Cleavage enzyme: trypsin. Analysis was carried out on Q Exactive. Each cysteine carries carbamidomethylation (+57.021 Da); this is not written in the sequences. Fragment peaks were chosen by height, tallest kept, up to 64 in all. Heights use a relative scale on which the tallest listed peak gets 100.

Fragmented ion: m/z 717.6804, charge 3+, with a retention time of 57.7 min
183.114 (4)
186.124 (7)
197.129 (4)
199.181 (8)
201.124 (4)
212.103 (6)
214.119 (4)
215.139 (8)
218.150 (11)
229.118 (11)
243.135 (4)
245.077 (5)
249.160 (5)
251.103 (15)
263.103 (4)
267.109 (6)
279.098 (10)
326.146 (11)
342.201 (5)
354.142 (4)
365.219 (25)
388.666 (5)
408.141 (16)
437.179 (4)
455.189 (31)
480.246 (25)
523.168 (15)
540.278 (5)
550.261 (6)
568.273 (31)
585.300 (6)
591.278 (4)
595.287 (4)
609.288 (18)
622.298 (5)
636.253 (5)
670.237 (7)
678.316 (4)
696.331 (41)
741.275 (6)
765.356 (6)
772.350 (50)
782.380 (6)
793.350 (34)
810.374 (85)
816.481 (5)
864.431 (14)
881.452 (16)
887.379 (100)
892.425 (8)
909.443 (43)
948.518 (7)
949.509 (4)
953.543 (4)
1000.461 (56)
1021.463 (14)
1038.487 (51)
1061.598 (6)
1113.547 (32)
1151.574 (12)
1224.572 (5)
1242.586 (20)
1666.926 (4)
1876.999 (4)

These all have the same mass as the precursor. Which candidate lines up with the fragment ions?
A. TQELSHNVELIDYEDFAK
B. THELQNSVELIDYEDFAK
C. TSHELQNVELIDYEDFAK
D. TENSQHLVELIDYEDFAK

Answer: C

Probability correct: 0.99
Peak assignments:
183.114,y3^2
186.124,internal-NV-CO
201.124,y2-NH3
214.119,internal-NV
215.139,internal-EL-CO
218.150,y2
229.118,internal-VE
243.135,internal-EL
245.077,internal-ED
251.103,internal-DY-CO
263.103,internal-DF
267.109,internal-HE
279.098,internal-DY
326.146,b3
342.201,internal-VEL
354.142,internal-SHE
365.219,y3
408.141,internal-DYE
437.179,b4-H2O
455.189,b4
480.246,y4
523.168,internal-DYED
540.278,a5
550.261,b5-H2O
568.273,b5
591.278,y5-H2O
609.288,y5
678.316,b6-H2O
696.331,b6
772.350,y6
782.380,a7
793.350,b7-NH3
810.374,b7
881.452,a8
887.379,y7
892.425,b8-NH3
909.443,b8
1000.461,y8
1021.463,b9-NH3
1038.487,b9
1113.547,y9
1151.574,b10
1224.572,y10-H2O
1242.586,y10